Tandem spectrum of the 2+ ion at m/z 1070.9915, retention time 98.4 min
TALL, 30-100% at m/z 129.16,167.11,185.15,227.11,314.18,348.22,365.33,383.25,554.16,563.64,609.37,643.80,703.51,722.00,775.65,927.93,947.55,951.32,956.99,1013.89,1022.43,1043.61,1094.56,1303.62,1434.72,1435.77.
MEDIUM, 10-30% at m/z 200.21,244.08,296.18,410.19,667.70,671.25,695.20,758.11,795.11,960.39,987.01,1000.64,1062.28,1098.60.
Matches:
1. AKNS(+79.97)PEPNEFLRDQSTDI (confidence 0.90)
PTMs: phosphorylation on S4; Elemental formula: C87H138N25O36P; Calculated mass: 2139.9474 Da; Mass error: +9.8 ppm; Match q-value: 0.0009; Protein match: AP-3 complex subunit delta (APL5, Q08951); Location: 915-932; Species: Saccharomyces cerevisiae; Observed mass: 2139.968 Da; Order taken from the database: A1-K2, S4-E6, P7-E9, L11-S15, T16-I18
Ion assignments: b2 200.21, b3-H2O 296.18, b3 314.18, y3 348.22, b4-H3PO4 383.25, b6-H3PO4 609.37, y8 947.55, prec-H3PO4(2+) 1022.43, prec-H2O(2+) 1062.28, y9 1094.56, y12 1434.72, y12 M+1 1435.77

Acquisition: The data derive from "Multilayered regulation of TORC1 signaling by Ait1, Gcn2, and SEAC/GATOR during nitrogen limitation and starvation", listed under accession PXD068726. The origin of the sample is Saccharomyces cerevisiae. The digestion used trypsin. For these measurements the instrument was Orbitrap Fusion Lumos. Fragment masses are of low resolution, good to about 0.5 m/z.